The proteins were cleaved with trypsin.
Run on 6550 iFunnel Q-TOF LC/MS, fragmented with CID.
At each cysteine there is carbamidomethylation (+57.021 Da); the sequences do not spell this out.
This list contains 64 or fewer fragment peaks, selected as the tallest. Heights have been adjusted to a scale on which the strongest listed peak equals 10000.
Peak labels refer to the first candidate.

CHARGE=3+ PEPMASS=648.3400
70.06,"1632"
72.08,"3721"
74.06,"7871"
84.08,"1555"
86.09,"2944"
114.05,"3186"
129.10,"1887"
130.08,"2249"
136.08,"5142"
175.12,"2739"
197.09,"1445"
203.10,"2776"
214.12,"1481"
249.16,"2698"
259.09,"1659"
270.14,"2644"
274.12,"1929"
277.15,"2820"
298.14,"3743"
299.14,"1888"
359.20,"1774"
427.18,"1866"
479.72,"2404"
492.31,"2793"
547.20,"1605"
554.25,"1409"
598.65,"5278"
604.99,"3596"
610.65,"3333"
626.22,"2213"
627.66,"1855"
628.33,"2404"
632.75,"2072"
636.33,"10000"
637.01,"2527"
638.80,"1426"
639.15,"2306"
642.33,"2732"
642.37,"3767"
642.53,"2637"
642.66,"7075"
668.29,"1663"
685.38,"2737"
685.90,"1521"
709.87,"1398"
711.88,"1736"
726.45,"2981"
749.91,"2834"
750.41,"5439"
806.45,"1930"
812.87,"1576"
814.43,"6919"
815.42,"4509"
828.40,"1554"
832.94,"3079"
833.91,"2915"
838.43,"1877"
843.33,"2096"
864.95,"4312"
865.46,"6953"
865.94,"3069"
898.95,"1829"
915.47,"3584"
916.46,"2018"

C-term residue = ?
Arginine (R).

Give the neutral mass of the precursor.
1941.998 Da, the result of (m/z minus 1.00728) times 3.

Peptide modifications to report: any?
Yes - acetylation on the N-terminus.

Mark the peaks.
y1 +R = 175.12, y6 = 726.45, y12++ = 685.38, y13++ +E = 749.91, y14++ +E = 814.43, y15++ +T = 864.95, y16++ +T = 915.47, y16+++ = 610.65, b1 +[Acetyl]-A = 114.05, b15++ = 828.40, b3-H2O = 298.14, b4-H2O = 427.18, b8-H2O = 843.33, parent-H2O+++ = 642.33, parent-NH3+++ = 642.66, imm(P) = 70.06, imm(V) = 72.08, imm(T) = 74.06, imm(L/I) = 86.09, y15++ iso1 = 865.46

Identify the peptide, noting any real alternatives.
{"[Acetyl]-ATTEEESAVKEPLDLIR": 0.99}